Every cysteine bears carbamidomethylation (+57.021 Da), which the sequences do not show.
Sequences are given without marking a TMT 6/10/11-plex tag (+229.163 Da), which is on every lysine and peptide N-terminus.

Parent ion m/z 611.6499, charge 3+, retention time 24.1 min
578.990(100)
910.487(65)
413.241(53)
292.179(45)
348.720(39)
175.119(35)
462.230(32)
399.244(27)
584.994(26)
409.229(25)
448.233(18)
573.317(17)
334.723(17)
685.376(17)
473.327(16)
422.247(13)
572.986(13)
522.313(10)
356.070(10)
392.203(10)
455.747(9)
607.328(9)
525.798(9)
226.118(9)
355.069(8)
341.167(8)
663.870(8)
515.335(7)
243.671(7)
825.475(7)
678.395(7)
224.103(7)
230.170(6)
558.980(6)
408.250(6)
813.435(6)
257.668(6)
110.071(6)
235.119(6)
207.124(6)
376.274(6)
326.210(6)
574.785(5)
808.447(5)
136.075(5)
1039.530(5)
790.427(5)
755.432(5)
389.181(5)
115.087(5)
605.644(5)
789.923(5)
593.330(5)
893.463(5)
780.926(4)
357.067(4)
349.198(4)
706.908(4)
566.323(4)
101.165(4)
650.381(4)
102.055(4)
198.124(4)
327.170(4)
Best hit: RQS[Phospho]LEPQYLPHR
Probability: 99%
Modified residues: phosphorylation on S3 | Molecular formula: C75[13C]4H127N23[15N]O24P | Theoretical neutral mass: 1831.9297 Da | Precursor mass error: -1.0 ppm | Share of listed intensity explained: 67% | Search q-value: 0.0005 | Protein: non-specific serine/threonine protein kinase (sik2b, E7F378) | Neutral mass: 1831.928 Da | Residues whose order the peaks leave open: R1-Q2, P10-H11
Fragment ions:
- 102.055: imm. E
- 110.071: imm. H
- 136.075: imm. Y
- 175.119: y1
- 198.124: internal-PQ-CO
- 207.124: internal-PH-CO
- 226.118: internal-PQ
- 230.170: intact tag
- 235.119: internal-PH
- 257.668: b2²⁺
- 292.179: b3-H3PO4²⁺
- 341.167: b3²⁺
- 348.720: b4-H3PO4²⁺
- 389.181: internal-PQY
- 392.203: y3-NH3
- 409.229: y3
- 413.241: b5-H3PO4²⁺
- 455.747: y7²⁺
- 462.230: b5²⁺
- 522.313: y4
- 525.798: b7-H3PO4²⁺
- 574.785: b7²⁺
- 578.990: prec-H3PO4³⁺
- 605.644: prec-H2O³⁺
- 607.328: b8-H3PO4²⁺
- 663.870: b9-H3PO4²⁺
- 685.376: y5
- 780.926: b11-H3PO4²⁺
- 813.435: y6
- 825.475: b5-H3PO4
- 893.463: y7-NH3
- 910.487: y7
- 1039.530: y8

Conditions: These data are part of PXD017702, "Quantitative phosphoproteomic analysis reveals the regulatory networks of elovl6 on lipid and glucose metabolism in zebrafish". Origin (species): Danio rerio. Sample details: material: liver; extract: IMAC phosphopeptide enrichment; tmt mix: wild type and elovl6 knockout livers. The digesting enzyme was trypsin. Instrument: Q Exactive Plus (fragmentation by HCD).